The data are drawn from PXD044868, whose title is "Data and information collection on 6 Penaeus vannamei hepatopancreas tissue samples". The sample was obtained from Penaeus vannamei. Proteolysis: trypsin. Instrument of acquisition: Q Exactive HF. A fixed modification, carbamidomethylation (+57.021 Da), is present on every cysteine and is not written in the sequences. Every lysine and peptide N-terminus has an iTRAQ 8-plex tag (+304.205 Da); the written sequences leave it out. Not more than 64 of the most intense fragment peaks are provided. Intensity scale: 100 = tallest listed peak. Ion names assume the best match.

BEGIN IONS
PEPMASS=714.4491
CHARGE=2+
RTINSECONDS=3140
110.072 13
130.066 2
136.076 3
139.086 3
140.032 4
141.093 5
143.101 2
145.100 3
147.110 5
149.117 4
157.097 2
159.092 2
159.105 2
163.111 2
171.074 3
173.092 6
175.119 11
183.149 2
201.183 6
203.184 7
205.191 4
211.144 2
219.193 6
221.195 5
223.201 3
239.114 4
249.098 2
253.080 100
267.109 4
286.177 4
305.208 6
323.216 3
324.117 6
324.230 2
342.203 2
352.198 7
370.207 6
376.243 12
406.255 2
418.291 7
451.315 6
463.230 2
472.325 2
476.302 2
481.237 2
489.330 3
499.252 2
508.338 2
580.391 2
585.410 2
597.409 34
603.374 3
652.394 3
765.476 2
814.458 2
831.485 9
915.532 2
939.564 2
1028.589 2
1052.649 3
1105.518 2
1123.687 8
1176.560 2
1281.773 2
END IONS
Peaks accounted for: y5 at 597.409, b1 at 376.243, y1 at 175.119, b5 at 831.485, b3 at 603.374, b2 at 489.330, y9 at 1052.649, PLL internal at 324.230, y5-NH3 at 580.391, y8 at 939.564, b5-NH3 at 814.458
Possible identities:
1) ALNLDPLLVR (very strong)
PTMs: only the fixed ones
Molecular formula: C58[13C]7H114N17[15N]O17
Theoretical neutral mass: 1426.8815 Da
Matched intensity: 22%
Bond coverage: 5 of 9
Cleavage: one end was not made by the enzyme